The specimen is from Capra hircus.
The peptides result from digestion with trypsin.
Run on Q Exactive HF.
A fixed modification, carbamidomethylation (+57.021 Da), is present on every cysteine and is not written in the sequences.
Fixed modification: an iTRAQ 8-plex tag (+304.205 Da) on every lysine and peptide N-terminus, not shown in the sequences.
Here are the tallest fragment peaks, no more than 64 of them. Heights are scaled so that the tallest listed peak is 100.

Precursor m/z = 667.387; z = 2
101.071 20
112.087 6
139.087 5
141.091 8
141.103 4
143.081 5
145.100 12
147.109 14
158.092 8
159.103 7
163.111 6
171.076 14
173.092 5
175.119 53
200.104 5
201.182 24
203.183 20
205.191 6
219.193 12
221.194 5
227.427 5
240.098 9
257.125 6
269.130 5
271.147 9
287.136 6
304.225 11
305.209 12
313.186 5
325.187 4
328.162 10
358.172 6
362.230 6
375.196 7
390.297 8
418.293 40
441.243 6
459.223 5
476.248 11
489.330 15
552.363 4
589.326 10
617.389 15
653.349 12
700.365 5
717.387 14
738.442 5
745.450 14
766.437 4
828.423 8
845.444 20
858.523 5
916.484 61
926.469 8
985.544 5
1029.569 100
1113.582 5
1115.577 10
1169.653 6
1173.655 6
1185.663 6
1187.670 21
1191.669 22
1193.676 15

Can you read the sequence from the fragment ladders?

The precursor ion (m/z 667.387, charge 2+) has a neutral mass of 1332.759 Da.

Reading the y ions from the C-terminus, with water plus a proton (19.018) as the start:
y1 175.119: +156.101 = R
y3 375.196: +200.077 = a mass that would fit A + E
y4 476.248: +101.052 = T
y5 589.326: +113.078 = L/I
y6 717.387: +128.061 = Q
y7 845.444: +128.057 = Q
y8 916.484: +71.040 = A
End of the y ladder to MH+: 417.28 = L/I with the terminal +304.21

b ions, from the N-terminus, starting at a proton (1.007):
b1 418.293: +417.286 = L/I with the terminal +304.21
b2 489.330: +71.037 = A
b3 617.389: +128.059 = Q
b4 745.450: +128.061 = Q
b5 858.523: +113.073 = L/I

Result: LAQQLT(200.077 Da)R, incomplete where a mass is shown. Any L could be I.

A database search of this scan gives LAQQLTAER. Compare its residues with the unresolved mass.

AE accounts for the 200.077 gap (calc. 200.080).
Whole peptide: calculated 1332.767 Da, measured 1332.759.

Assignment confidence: 99%
Fragment annotation: 916.484 is y(8), 175.119 is y(1), 418.293 is b(1), 101.071 is imm(Q), 845.444 is y(7), 489.330 is b(2), 617.389 is b(3), 745.450 is b(4), 717.387 is y(6), 305.209 is intact tag, 476.248 is y(4), 589.326 is y(5), 328.162 is int. AQQ, 390.297 is a(1), 828.423 is y(7)-NH3, 158.092 is y(1)-NH3, 375.196 is y(3), 358.172 is y(3)-NH3, 441.243 is int. AQQL, 112.087 is imm(R-NH3), 287.136 is y(2)-NH3, 700.365 is y(6)-NH3, 858.523 is b(5), 459.223 is y(4)-NH3